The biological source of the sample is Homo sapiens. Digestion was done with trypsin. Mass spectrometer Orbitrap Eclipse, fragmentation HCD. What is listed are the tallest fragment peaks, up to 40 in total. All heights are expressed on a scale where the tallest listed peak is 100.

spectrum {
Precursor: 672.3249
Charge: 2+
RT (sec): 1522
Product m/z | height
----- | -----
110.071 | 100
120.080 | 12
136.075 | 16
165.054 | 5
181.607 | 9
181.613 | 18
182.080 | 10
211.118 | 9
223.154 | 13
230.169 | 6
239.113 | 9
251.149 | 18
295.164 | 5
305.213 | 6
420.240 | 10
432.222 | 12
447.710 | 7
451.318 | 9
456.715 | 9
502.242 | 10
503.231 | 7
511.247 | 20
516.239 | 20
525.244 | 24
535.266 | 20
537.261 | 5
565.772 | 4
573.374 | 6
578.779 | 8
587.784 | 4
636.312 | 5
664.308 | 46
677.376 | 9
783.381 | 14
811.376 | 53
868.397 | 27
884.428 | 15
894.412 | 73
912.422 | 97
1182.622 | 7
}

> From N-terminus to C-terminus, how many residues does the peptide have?
Residues: 8.

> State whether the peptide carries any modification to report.
Yes. Present: a TMTpro tag on the N-terminus.

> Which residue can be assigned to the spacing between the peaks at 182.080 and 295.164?
The gap equals 113.084 and corresponds to leucine or isoleucine (L/I), which has a residue mass of 113.084.

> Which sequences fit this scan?
(tmtpro)-DDEFTHLY, 0.99

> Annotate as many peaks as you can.
mz,ion
110.071,imm(H)
120.080,imm(F)
136.075,imm(Y)
182.080,y1
211.118,int(TH-CO)
223.154,int(HL-CO)
239.113,int(TH)
251.149,int(HL)
295.164,y2
305.213,intact tag
420.240,b1
432.222,y3
516.239,b6-H2O^2+
525.244,b6^2+
535.266,b2
636.312,a3
664.308,b3
783.381,a4
811.376,b4
884.428,a5
894.412,b5-H2O
912.422,b5

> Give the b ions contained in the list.
b1, b2, b3, b4, b5 and b6.